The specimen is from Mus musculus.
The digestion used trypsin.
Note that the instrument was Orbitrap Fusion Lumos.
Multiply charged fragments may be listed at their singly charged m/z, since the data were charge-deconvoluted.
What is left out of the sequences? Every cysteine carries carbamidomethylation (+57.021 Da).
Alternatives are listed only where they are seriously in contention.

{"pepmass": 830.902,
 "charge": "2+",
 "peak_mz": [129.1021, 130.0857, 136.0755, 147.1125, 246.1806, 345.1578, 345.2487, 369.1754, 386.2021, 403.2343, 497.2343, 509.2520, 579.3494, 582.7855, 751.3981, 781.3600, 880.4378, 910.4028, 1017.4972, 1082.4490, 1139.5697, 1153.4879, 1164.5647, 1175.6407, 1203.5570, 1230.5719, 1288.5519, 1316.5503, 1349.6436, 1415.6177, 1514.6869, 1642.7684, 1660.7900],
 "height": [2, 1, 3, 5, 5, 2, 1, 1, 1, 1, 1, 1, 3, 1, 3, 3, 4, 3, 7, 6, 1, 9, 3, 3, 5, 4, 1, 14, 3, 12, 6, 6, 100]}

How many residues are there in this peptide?
Residues: 15.

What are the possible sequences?
(pyro)-QSIGQFHEGDAYVVK (99%)

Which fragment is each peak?
147.1125 y1 +K; 246.1806 y2 +V; 345.2487 y3 +V; 579.3494 y5 +AY; 751.3981 y7 +GD; 880.4378 y8 +E; 1017.4972 y9 +H; 509.2520 y9^2; 1164.5647 y10 +F; 582.7855 y10^2; 1349.6436 y12 +GQ; 369.1754 b4; 497.2343 b5 +Q; 781.3600 b7 +FH; 910.4028 b8 +E; 1082.4490 b10 +GD; 1153.4879 b11 +A; 1316.5503 b12 +Y; 1415.6177 b13 +V; 1514.6869 b14 +V; 129.1021 y1-18; 130.0857 y1-17; 1288.5519 a12; 1660.7900 precursor; 386.2021 int SIGQ; 136.0755 immonium Y

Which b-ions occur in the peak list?
b4, b5, b7, b8, b10, b11, b12, b13 and b14.

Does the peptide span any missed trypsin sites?
None.